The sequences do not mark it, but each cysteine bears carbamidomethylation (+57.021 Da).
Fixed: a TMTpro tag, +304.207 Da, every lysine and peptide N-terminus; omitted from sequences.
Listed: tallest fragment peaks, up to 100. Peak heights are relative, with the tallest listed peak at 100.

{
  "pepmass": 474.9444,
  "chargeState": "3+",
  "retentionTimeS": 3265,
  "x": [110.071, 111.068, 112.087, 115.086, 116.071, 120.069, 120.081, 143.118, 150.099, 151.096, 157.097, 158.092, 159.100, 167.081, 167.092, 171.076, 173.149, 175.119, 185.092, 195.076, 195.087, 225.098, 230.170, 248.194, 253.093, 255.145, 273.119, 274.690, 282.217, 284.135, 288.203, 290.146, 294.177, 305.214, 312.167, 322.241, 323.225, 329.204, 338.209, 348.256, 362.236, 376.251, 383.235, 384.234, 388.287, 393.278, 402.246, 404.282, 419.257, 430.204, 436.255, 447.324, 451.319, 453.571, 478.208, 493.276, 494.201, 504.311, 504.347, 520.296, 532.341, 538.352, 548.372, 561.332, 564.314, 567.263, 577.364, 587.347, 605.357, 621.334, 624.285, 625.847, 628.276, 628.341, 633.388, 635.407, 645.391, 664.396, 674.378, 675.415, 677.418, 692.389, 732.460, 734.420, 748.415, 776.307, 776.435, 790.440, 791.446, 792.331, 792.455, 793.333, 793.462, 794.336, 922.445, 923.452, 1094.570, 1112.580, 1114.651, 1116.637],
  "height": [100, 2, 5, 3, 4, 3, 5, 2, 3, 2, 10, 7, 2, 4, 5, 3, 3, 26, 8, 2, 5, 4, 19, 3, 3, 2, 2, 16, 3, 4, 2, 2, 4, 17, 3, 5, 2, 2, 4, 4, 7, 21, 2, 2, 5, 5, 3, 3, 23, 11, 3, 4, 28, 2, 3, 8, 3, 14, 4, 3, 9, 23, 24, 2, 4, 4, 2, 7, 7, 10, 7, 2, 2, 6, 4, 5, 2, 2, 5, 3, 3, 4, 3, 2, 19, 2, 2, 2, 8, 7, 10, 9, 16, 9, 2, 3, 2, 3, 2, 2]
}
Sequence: NLTDHSK
How sure: high
Bond coverage: 6 of 6 | From protein: Histone-lysine N-methyltransferase SETD2 (SETD2, Q9BYW2) | Precursor neutral mass: 1421.811 Da | Residues the ladder does not order: none
Peaks accounted for: 451.319 is y1; 538.352 is y2; 675.415 is y3; 338.209 is y3 2+; 790.440 is y4; 419.257 is b1; 532.341 is b2; 633.388 is b3; 748.415 is b4; 329.204 is y3-H2O 2+; 504.347 is a2; 110.071 is immonium H; 305.214 is tag ion
Probably mixed in: MGAGLGHGM[+15.9949]DR [z=3] - 175.119 is y1; 290.146 is y2; 493.276 is b2; 494.201 is y4; 564.314 is b3; 621.334 is b4; 734.420 is b5

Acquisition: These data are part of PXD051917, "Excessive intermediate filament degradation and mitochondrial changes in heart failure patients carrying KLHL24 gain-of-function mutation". Organism(s): Homo sapiens. Digestion: trypsin. Instrument: Orbitrap Exploris 480, HCD.